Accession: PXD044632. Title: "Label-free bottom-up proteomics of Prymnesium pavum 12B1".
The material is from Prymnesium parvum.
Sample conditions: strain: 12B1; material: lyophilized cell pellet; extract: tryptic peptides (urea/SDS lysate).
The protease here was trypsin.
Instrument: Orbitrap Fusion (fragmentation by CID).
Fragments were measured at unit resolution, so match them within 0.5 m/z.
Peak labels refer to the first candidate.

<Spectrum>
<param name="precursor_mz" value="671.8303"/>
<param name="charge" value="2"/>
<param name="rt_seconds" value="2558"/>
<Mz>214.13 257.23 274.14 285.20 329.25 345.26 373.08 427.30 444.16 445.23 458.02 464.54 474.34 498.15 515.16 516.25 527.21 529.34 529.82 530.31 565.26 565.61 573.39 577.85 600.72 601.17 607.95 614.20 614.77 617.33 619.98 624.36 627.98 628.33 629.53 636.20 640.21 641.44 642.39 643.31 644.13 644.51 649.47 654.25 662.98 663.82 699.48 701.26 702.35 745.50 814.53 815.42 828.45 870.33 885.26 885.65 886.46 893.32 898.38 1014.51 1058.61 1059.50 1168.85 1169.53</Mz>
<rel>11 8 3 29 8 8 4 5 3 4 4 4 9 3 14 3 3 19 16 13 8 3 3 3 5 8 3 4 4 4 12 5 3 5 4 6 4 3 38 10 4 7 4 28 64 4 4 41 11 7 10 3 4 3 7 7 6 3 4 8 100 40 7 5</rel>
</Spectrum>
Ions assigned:
274.14 y2 +VR
345.26 y3 +A
474.34 y4 +E
745.50 y7 +EAA
1058.61 y10 +PSE
529.82 y10^2
565.26 y11^2 +A
601.17 y12^2 +A
214.13 b3 +AAA
285.20 b4 +A
257.23 a4 or y2-NH3
662.98 prec-H2O^2
1059.50 y10+i
Interpretation: AAAAPSEEAAEAVR (confidence 99%)
Modified residues: none
Monoisotopic mass: 1341.6525 Da
Precursor mass error: -4.8 ppm
Intensity explained: 45%
Backbone bonds with an ion: 7 of 13
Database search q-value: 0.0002
Source protein: WW domain-containing protein (AB1Y20_015454, A0AB34JX89)
Residues whose order the peaks leave open: P5-E7, E8-A10, V13-R14